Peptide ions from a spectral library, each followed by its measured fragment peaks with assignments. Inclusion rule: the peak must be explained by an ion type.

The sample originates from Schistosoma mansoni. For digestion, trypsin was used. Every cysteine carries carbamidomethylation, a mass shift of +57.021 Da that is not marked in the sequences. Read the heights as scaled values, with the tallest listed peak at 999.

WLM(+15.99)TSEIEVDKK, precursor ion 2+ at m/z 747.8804
129.10 388 y(1)-H2O
130.09 91 y(1)-NH3
147.11 130 y(1)
159.09 482 Imm-W
243.13 41 int(EI)
249.09 101 int(M(+15.99)T)
257.20 44 y(2)-H2O
272.18 999 a(2)
275.21 404 y(2)
300.17 214 b(2)
383.21 73 b(3)-CH4SO
390.24 203 y(3)
447.21 76 b(3)
459.21 39 int(SEIE)
465.17 45 int(M(+15.99)TSE)
489.30 163 y(4)
618.35 165 y(5)
713.42 89 y(6)-H2O
731.43 193 y(6)
842.46 41 y(7)-H2O
860.47 103 y(7)
929.50 55 y(8)-H2O
947.50 527 y(8)
1030.55 35 y(9)-H2O
1048.55 783 y(9)
1131.59 862 y(10)-CH4SO
1177.57 57 y(10)-H2O
1195.59 721 y(10)
1244.67 169 y(11)-CH4SO
1308.68 119 y(11)
Confidence: 99%

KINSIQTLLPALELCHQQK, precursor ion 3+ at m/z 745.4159
282.18 132 int(LPA)
315.17 66 int(INS)
385.22 77 y(3)-H2O
386.20 90 y(3)-NH3
411.22 80 int(PALE)
516.25 71 int(LELC)
540.29 211 y(4)
556.34 125 b(5)
700.32 210 y(5)
767.44 297 b(7)-H2O
768.43 175 b(7)-NH3
785.45 394 b(7)
813.40 154 y(6)
898.54 279 b(8)
942.44 220 y(7)
1011.63 143 b(9)
1126.57 194 y(9)
1223.62 999 y(10)
Confidence: 99%

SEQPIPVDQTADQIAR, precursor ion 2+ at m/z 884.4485
169.13 79 int(PV-CO)
175.12 176 y(1)
183.15 137 int(PI-CO)
189.09 70 a(2)
197.13 85 int(PV)
211.14 38 int(PI)
214.15 82 int(QI-CO)
217.08 98 b(2)
242.15 26 int(QI)
312.15 38 int(PVD)
327.13 28 b(3)-H2O
339.20 56 int(QPI)
345.14 108 b(3)
442.19 61 b(4)
487.30 180 y(4)
673.36 35 y(6)
774.40 53 y(7)
902.47 144 y(8)
1017.51 160 y(9)
1116.55 46 y(10)
1213.62 999 y(11)
1326.69 26 y(12)
1423.75 253 y(13)
Confidence: 99%

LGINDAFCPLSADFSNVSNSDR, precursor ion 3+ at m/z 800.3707
175.12 377 y(1)
274.10 90 int(SAD)
280.17 99 int(PLS-H2O)
298.18 115 int(PLS)
371.18 85 int(CPL)
377.18 70 y(3)
484.24 180 int(PLSAD)
491.22 128 y(4)
578.25 999 y(5)
584.30 45 b(6)
677.32 337 y(6)
731.37 106 b(7)
791.36 488 y(7)
861.37 86 y(8)-NH3
874.38 94 b(8)-NH3
878.40 724 y(8)
891.40 253 b(8)
1025.46 444 y(9)
1140.49 385 y(10)
1211.53 266 y(11)
1281.53 106 y(12)-NH3
1298.56 344 y(12)
1490.67 70 y(14)-H2O
Confidence: 98%

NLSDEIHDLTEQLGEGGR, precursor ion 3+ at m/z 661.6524
158.09 118 y(1)-NH3
175.12 412 y(1)
200.14 999 a(2)
228.13 203 b(2)
289.16 258 y(3)
332.11 183 int(SDE)
366.18 62 int(IHD)
418.20 55 y(4)
475.23 685 y(5)
588.31 358 y(6)
699.34 90 y(7)-NH3
716.37 215 y(7)
845.41 196 y(8)
946.45 316 y(9)
1059.54 362 y(10)
1174.57 759 y(11)
1311.62 281 y(12)
Confidence: 99%